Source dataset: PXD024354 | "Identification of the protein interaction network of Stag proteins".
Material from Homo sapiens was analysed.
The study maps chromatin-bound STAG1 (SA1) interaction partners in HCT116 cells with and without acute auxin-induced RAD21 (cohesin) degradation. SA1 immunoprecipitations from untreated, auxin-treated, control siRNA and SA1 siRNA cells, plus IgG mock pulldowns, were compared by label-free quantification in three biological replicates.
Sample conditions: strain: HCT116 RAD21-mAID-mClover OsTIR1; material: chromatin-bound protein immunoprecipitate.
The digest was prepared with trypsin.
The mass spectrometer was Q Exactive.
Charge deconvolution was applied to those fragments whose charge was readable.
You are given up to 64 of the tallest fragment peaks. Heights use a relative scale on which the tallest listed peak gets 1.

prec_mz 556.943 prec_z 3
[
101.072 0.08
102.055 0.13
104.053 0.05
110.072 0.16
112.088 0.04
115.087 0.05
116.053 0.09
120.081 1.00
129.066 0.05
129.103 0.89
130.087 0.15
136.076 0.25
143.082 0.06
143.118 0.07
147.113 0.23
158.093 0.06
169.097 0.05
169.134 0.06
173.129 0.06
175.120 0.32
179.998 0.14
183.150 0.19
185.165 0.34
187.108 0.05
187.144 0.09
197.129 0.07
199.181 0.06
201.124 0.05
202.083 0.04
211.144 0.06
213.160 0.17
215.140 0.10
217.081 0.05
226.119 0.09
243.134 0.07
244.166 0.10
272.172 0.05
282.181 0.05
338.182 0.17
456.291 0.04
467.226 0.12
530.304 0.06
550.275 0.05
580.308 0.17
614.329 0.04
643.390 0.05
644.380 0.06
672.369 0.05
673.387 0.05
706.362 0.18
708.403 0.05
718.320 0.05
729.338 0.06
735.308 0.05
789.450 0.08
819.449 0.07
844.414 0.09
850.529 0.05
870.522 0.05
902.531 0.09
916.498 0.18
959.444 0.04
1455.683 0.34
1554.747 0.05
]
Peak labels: imm. F = 120.081; y1-H2O = 129.103; y1 = 147.113; y6 = 706.362; y8 = 916.498; y10-H2O²⁺ = 580.308; y1-NH3 = 130.087; a1 = 102.055; y7 = 819.449; b7-H2O = 735.308
Peptide matches:
* EGAFSNFPISEETIK: good, 90%
PTMs: none
Chemical formula: C75H113N17O26
Theoretical neutral mass: 1667.8043 Da
Cleavages seen: 4 of 14
Precursor neutral mass: 1667.807 Da
Residues whose order the peaks leave open: E1-F7, S10-I14